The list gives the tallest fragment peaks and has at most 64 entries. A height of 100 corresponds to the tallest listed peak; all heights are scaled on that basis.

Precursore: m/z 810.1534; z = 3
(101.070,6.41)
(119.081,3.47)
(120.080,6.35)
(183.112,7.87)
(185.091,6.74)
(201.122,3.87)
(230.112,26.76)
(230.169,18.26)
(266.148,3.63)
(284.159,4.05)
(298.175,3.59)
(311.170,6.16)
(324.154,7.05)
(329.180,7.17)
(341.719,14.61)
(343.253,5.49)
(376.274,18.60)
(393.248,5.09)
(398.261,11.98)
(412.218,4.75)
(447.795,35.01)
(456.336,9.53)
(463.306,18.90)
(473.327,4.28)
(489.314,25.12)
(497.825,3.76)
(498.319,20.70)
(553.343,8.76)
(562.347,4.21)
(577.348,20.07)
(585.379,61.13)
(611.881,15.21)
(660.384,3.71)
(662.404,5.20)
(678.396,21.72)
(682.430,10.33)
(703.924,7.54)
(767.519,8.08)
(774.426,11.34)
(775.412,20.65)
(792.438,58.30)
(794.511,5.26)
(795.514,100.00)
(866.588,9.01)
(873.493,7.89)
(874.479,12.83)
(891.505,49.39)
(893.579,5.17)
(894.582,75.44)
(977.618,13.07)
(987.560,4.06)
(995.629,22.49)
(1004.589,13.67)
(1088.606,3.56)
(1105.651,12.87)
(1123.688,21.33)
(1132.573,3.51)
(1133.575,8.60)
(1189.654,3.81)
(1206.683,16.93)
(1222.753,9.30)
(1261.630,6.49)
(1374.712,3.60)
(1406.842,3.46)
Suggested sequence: [TMT6plex]-LLEPLVTQVTTLVNTNSK[TMT6plex] (confidence 0.85); or [TMT6plex]-LLEPLVTQVTTLVNTSNK[TMT6plex] (confidence 0.10)
Different peptides fit this precursor.
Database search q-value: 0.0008
From protein: Catenin alpha 1 (CTNNA1, A0ABI7ZCV9)
Position in protein: 28-45
Organism: Felis catus
Order not shown by the fragments: none
Ions assigned (first sequence): immonium Q (101.070) | internal VT-H2O (183.112) | internal VT (201.122) | internal TQ (230.112) | whole tag (230.169) | internal VTQ-H2O (311.170) | internal VTQ (329.180) | b_1 (343.253) | y_1 (376.274) | b_2 (456.336) | y_2 (463.306) | y_3 (577.348) | b_3 (585.379) | y_4-H2O (660.384) | y_4 (678.396) | b_4 (682.430) | a_5 (767.519) | y_5-H2O (774.426) | y_5-NH3 (775.412) | y_5 (792.438) | b_5 (795.514) | a_6 (866.588) | y_6-H2O (873.493) | y_6-NH3 (874.479) | y_6 (891.505) | b_6 (894.582) | b_7-H2O (977.618) | y_7-NH3 (987.560) | b_7 (995.629) | y_7 (1004.589) | y_8-NH3 (1088.606) | b_8 (1123.688) | y_9-NH3 (1189.654) | y_9 (1206.683) | b_9 (1222.753) | b_11-H2O (1406.842)

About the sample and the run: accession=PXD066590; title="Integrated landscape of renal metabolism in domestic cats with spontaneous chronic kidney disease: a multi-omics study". The sample was taken from Felis catus. Conditions of this sample: material: kidney cortex. Peptides were generated by digestion with trypsin. The instrument in this experiment was Orbitrap Fusion Lumos.